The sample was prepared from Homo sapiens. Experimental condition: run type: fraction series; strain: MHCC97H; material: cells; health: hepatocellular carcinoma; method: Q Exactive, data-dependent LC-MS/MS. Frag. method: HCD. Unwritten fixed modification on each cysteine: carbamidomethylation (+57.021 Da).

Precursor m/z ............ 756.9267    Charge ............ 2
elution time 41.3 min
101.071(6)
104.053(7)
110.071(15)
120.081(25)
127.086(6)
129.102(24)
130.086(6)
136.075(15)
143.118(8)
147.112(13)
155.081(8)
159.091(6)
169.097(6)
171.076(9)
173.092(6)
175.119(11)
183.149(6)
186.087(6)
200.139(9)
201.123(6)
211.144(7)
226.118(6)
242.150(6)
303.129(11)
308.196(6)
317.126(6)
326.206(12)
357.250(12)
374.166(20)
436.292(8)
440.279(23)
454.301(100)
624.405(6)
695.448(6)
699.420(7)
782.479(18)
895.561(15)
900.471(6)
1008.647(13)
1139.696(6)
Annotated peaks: 147.112 y1 +K, 357.250 y3 +PL, 454.301 y4 +P, 624.405 y6 +GL, 695.448 y7 +A, 782.479 y8 +S, 895.561 y9 +I, 1008.647 y10 +L, 1139.696 y11 +M, 303.129 b3 +STN, 374.166 b4 +A, 129.102 y1-H2O, 130.086 y1-NH3, 436.292 y4-H2O, 171.076 b2-H2O, 183.149 int(LP-CO), 186.087 int(NA), 201.123 int(IS), 211.144 int(LP), 242.150 int(AGL), 308.196 int(LPP), 317.126 int(NAM), 104.053 imm(M)
Best hit: STNAMLISAGLPPLK, probability 99%
PTMs: none
Formula: C67H117N17O20S
Calculated monoisotopic mass: 1511.8382 Da
Error: +0.5 ppm
Bonds covered: 10 of 14
From protein: ATP-dependent RNA helicase DHX15 (DHX15, O43143)
Location: 64-78